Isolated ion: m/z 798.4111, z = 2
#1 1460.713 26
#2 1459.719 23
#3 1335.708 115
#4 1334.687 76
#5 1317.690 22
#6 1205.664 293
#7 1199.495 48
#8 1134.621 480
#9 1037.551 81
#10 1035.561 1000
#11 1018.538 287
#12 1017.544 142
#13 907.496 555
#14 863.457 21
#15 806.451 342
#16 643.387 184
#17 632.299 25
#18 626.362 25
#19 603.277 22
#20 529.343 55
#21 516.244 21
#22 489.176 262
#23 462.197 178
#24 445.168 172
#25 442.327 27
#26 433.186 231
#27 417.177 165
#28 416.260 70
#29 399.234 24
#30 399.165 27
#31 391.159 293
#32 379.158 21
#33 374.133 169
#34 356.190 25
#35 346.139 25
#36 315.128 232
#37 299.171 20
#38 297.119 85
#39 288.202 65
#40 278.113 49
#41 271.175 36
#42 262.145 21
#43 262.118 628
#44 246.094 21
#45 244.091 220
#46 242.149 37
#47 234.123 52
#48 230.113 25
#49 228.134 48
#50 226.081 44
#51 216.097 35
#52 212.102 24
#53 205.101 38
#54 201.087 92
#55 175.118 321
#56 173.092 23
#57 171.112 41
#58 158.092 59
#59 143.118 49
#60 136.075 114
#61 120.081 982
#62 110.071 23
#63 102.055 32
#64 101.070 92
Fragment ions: y1 = 175.118, y2 = 288.202, y3 = 416.260, y4 = 529.343, y5 = 643.387, y6 = 806.451, y7 = 907.496, y8 = 1035.561, y9 = 1134.621, y10 = 1205.664, b2 = 262.118, b3 = 391.159, b4 = 462.197, y1-NH3 = 158.092, y2-NH3 = 271.175, y3-NH3 = 399.234, y5-NH3 = 626.362, y8-H2O = 1017.544, b3-NH3 = 374.133, b4-NH3 = 445.168, a2 = 234.123, int AV-CO = 143.118, int AV = 171.112, int EA-CO = 173.092, int EA = 201.087, int QT-H2O = 212.102, int NE-CO = 216.097, int NE-H2O = 226.081, int VQ = 228.134, int QT = 230.113, int LQ = 242.149, int NE = 244.091, int YN = 278.113, int NEA-H2O = 297.119, int AVQ = 299.171, int NEA = 315.128, int NLQ = 356.190, int TYN = 379.158, Imm-Q = 101.070, Imm-E = 102.055, Imm-F = 120.081, Imm-Y = 136.075
Sequence: FNEAVQTYNLQIR
Assignment confidence: almost certain, 99%
Other possibilities: nothing close
Elemental formula: C71H110N20O22; Monoisotopic mass: 1594.8104 Da; Intensity explained: 82%; Cleavages seen: 11 of 12; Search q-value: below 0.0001; Protein: LemA family protein (HMPREF9195_01831, A0AA87TED7); Precursor neutral mass: 1594.808 Da; Stretches of unproven order: F1-N2

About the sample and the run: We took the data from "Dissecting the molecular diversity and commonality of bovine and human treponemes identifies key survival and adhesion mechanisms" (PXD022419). Sample conditions: material: cell pellet. Digestion enzyme: trypsin. The measurements were made on Q Exactive.